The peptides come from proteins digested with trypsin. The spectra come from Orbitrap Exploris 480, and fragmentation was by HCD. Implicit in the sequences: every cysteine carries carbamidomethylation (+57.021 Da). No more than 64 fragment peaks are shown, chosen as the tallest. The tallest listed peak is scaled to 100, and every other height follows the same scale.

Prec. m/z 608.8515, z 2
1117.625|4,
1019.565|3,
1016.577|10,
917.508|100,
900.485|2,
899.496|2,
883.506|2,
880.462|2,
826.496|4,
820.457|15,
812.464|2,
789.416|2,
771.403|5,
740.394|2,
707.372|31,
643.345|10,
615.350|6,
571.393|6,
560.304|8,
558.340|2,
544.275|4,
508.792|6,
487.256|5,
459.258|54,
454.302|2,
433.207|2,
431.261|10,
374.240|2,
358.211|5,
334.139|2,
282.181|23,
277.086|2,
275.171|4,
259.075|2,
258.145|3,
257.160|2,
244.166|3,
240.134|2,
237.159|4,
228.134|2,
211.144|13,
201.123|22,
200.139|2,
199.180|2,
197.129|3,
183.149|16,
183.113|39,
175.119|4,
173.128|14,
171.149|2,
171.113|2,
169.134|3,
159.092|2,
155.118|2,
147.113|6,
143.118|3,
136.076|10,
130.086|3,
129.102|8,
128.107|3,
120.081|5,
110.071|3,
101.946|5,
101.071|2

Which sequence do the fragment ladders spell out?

With a charge of 2+, the precursor at m/z 608.8515 amounts to 1215.688 Da as a neutral molecule.

From a start of water plus a proton (19.018), the y ions read from the C-terminal end:
y1 147.113: +128.095 = K
y2 275.171: +128.058 = Q
y3 374.240: +99.069 = V
y4 431.261: +57.021 = G
y5 560.304: +129.043 = E
y6 707.372: +147.068 = F
y7 820.457: +113.085 = L/I
y8 917.508: +97.051 = P
y9 1016.577: +99.069 = V
y10 1117.625: +101.048 = T
The whole peptide (MH+) lies 99.07 above the last y ion, matching V

The match is VTVPLFEGVQK (calculated mass 1215.686 Da). Note that the steps do not separate L from I.

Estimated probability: 99%
Annotation: 147.113 (y1 +K); 275.171 (y2 +Q); 374.240 (y3 +V); 431.261 (y4 +G); 560.304 (y5 +E); 707.372 (y6 +F); 820.457 (y7 +L); 917.508 (y8 +P); 459.258 (y8^2+); 1016.577 (y9 +V); 508.792 (y9^2+); 1117.625 (y10 +T); 201.123 (b2 +VT); 129.102 (y1-H2O); 130.086 (y1-NH3); 257.160 (y2-H2O); 258.145 (y2-NH3); 899.496 (y8-H2O); 900.485 (y8-NH3); 183.113 (b2-H2O); 282.181 (b3-H2O); 173.128 (a2); 169.134 (internal VP-CO); 183.149 (internal PL-CO); 197.129 (internal VP); 200.139 (internal VQ-CO); 211.144 (internal PL); 228.134 (internal VQ); 334.139 (internal FEG); 358.211 (internal PLF); 433.207 (internal FEGV); 487.256 (internal PLFE); 544.275 (internal PLFEG); 643.345 (internal PLFEGV); 101.071 (immonium Q); 120.081 (immonium F)